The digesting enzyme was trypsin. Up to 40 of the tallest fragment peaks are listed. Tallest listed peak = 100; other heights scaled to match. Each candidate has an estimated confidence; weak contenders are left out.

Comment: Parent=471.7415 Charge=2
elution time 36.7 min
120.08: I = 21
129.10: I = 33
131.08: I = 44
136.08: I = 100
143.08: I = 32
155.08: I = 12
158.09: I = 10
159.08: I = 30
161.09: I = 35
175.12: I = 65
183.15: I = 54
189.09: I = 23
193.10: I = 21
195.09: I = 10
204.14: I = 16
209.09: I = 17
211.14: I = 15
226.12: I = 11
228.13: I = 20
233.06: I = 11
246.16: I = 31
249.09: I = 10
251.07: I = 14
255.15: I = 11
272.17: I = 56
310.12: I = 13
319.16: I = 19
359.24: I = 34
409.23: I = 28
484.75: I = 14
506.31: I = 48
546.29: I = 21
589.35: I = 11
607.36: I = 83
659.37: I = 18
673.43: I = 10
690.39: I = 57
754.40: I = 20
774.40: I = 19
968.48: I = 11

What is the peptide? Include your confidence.
1) STM[+15.9949]TFLAR | 99%

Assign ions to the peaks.
607.36 -> y5; 175.12 -> y1; 690.39 -> y6-CH4SO; 506.31 -> y4; 161.09 -> a2; 359.24 -> y3; 246.16 -> y2; 189.09 -> b2; 120.08 -> Imm-F; 754.40 -> y6; 589.35 -> y5-H2O; 158.09 -> y1-NH3

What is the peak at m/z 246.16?
Identity of m/z 246.16: y2 - the last 2 residues (AR), charge 1+.

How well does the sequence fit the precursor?
Calculated m/z 471.7393 implies an error of +4.7 ppm.